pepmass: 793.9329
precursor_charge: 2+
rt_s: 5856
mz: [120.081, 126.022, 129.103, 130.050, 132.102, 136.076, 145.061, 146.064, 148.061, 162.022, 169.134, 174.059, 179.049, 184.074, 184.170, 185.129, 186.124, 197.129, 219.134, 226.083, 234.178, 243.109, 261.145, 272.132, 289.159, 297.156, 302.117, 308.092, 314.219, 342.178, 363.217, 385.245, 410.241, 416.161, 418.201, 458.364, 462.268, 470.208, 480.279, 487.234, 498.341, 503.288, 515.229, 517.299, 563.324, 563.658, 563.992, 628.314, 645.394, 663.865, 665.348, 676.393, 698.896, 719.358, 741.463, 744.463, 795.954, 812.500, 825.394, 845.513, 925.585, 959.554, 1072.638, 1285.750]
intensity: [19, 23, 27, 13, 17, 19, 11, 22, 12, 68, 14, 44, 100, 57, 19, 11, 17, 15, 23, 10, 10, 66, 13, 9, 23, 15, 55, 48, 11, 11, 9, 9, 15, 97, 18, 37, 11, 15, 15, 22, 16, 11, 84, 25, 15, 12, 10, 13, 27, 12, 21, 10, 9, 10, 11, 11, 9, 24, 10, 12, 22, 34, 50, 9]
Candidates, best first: {"[Acetyl]-MQNVINTVKGKALE": "99%"}
Mods: acetylation on the N-terminus; Molecular formula: C68H119N19O22S; Intensity explained: 40%; Cleavages seen: 11 of 13; From protein: Ubiquitin-like-conjugating enzyme ATG3 (Atg3, Q9CPX6); Taxon: Mus musculus; Measured neutral mass: 1585.851 Da; Order not fixed by the main ion series: G10-A12
Ions assigned: 130.050 [y1-H2O]; 146.064 [a1]; 148.061 [y1]; 174.059 [b1]; 261.145 [y2]; 302.117 [b2]; 314.219 [internal KGK]; 342.178 [internal QNV]; 416.161 [b3]; 480.279 [y9++]; 487.234 [a4]; 515.229 [b4]; 517.299 [y5]; 628.314 [b5]; 645.394 [y6]; 663.865 [b12++]; 698.896 [y13-NH3++]; 744.463 [y7]; 825.394 [b7-H2O]; 845.513 [y8]; 959.554 [y9]; 1072.638 [y10]; 1285.750 [y12]

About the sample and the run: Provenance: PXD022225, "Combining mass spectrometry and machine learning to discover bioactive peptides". Sample origin: Mus musculus. Peptidome map of seven metabolically active mouse tissues (liver, muscle, ileum, brain, pancreas, epididymal and subcutaneous fat) from four diabetes-research mouse groups: leptin receptor-deficient db/db versus db/+ on C57BL/KS, and C57BL/6J on low-fat versus high-fat diet, with 12 animals per group. The data were used to train a machine learning model that ranks candidate bioactive peptides, some of which were then tested for function. Conditions of this sample: material: liver; strain: C57BL/KS; genotype: Lepr db/+; health: lean control; time: age 15 weeks. The analysis was done without digesting the sample with a protease. MS/MS fragmentation: HCD.